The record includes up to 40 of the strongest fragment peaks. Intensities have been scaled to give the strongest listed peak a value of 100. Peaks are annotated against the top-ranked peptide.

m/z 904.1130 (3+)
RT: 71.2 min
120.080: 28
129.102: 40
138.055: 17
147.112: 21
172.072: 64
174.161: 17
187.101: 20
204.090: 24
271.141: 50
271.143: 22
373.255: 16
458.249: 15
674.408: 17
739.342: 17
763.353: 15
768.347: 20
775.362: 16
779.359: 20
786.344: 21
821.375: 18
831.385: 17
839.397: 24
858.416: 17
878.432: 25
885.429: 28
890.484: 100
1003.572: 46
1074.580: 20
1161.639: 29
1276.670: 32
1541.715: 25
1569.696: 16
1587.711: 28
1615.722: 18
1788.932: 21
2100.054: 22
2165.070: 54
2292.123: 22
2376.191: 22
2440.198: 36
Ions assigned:
147.11,y1
674.41,y6
890.48,y8
1003.57,y9
1161.64,y11
1276.67,y12
2165.07,y21
2440.20,y23
172.07,b2
271.14,b3
775.36,b15^2+
129.10,y1-H2O
2376.19,y23-CH4SO
120.08,Imm-F
Best match: GNVFQGM(ox)GDKPSSIDSAISEVSDLLK
Confidence: high
Calculated mass: 2709.3167 Da
Mass error: +0.2 ppm
Backbone bonds with an ion: 9 of 25
Observed mass: 2709.317 Da
Order taken from the database: G1-N2, F4-Q5, G6-I14, S16-A17, S19-E20, V21-L25

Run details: Protein cleavage by trypsin.